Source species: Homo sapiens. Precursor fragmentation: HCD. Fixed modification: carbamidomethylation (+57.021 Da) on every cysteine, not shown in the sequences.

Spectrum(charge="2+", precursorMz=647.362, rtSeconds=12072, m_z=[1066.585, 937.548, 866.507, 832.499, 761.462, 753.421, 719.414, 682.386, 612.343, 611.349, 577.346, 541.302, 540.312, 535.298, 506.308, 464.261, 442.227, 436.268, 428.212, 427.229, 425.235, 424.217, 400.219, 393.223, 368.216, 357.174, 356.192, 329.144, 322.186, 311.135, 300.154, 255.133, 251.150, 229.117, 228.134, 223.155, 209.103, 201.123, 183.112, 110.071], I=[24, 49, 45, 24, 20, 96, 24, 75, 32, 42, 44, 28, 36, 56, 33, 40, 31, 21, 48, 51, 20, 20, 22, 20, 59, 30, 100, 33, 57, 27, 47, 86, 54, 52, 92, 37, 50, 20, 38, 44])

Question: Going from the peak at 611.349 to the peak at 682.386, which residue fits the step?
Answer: Subtraction gives 71.037, which matches the residue mass of alanine (A) (71.037).

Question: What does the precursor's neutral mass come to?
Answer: With 1.00728 as the proton mass, (m/z − 1.00728) × 2 = 1292.709 Da.

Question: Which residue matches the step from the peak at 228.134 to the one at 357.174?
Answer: The gap comes to 129.040. The residue that fits is glutamate (E), residue mass 129.043.

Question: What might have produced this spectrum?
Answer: GAVEALAAALAHIS
Reliability: 99%
Not ruled out: none

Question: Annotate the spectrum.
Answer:
* 356.192 = y3
* 753.421 = y8
* 228.134 = b3
* 682.386 = y7
* 322.186 = internal-LAH
* 251.150 = internal-HI
* 229.117 = internal-VE
* 427.229 = y4
* 209.103 = internal-AH
* 937.548 = y10
* 428.212 = b5
* 300.154 = internal-AVE
* 866.507 = y9
* 110.071 = H immonium
* 611.349 = y6
* 223.155 = internal-HI-CO
* 540.312 = y5
* 357.174 = b4
* 1066.585 = y11
* 400.219 = a5
* 201.123 = y2-H2O
* 393.223 = internal-ALAH

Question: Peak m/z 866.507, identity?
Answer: The peak at m/z 866.507 is assigned to y9, which represents the last 9 residues (LAAALAHIS), charge 1+.

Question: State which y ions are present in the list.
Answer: y3, y4, y5, y6, y7, y8, y9, y10 and y11.